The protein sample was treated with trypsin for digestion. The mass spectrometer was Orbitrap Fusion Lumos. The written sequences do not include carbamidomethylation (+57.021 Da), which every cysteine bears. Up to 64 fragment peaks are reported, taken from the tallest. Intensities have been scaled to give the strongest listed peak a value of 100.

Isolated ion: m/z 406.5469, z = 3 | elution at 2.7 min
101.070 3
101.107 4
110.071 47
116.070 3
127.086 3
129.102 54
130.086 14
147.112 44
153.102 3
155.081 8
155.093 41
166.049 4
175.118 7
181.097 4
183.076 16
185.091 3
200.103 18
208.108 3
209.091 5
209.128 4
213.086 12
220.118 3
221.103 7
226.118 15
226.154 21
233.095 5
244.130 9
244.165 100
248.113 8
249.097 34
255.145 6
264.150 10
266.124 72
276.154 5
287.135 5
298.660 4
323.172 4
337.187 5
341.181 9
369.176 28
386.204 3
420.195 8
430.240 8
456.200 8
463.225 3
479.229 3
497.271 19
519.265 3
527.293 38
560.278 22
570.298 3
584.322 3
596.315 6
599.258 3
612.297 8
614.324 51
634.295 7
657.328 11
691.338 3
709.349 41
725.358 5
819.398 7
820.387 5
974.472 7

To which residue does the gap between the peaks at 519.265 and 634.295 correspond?
Spacing 115.030 -> aspartate (D), residue mass 115.027.

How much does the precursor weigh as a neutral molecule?
Mass (neutral) 1216.619 Da, computed as (m/z − 1.00728) × 3.

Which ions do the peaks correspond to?
147.112 = y1 | 244.165 = y2 | 266.124 = b2 | 420.195 = b4 | 519.265 = b5 | 634.295 = b6 | 974.472 = b9 | 129.102 = y1-H2O | 130.086 = y1-NH3 | 226.154 = y2-H2O | 341.181 = y3-H2O | 248.113 = b2-H2O | 249.097 = b2-NH3 | 479.229 = b9-NH3(2+) | 369.176 = internal PGVD | 497.271 = internal PGVDK | 101.070 = immonium Q | 101.107 = immonium K | 110.071 = immonium H

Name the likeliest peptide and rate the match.
HQPGVDKPDPK
Confidence: 99%
Runners-up: none found

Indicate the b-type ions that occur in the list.
b2, b4, b5, b6 and b9.

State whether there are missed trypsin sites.
No.

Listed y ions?
y1 and y2.

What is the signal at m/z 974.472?
Ion b9 is the peak at m/z 974.472: the first 9 residues (HQPGVDKPD), charge 1+.